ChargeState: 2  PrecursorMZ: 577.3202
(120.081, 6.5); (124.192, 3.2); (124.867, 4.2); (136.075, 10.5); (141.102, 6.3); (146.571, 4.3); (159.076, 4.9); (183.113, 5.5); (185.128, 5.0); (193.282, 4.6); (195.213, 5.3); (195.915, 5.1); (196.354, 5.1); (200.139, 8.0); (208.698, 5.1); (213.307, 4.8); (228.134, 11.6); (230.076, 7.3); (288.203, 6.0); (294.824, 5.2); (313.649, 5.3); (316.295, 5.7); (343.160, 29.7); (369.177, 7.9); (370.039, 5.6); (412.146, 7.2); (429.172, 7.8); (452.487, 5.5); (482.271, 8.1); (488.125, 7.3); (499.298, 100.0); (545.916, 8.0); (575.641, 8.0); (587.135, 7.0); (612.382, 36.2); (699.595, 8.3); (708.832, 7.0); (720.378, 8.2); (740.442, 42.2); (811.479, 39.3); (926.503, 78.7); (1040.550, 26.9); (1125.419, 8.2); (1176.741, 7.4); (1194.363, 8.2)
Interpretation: INDAQLPNIR (confidence 99%)
Mods: none | Chemical formula: C49H84N16O16 | Monoisotopic mass: 1152.6251 Da | Error: +0.6 ppm | Backbone bonds with an ion: 7 of 9 | Source protein: Hydrolase (THSYN_22760, A0A2K8UEH6) | Observed mass: 1152.626 Da
Interpreted peaks: 200.139 a2, 228.134 b2, 230.076 internal ND, 288.203 y2, 343.160 b3, 429.172 internal NDAQ, 482.271 y4-17, 499.298 y4, 612.382 y5, 740.442 y6, 811.479 y7, 926.503 y8, 1040.550 y9

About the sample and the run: Species sampled: Candidatus Thiodictyon syntrophicum str. Cad16. Sample conditions: strain: Cad16T; genome: GCA_002813775.1; material: cells from in situ dialysis bag culture; medium: autotrophic Pfennig's medium II; setting: Lake Cadagno chemocline, in situ. Protein cleavage by trypsin. Fragmentation: HCD; instrument: Q Exactive.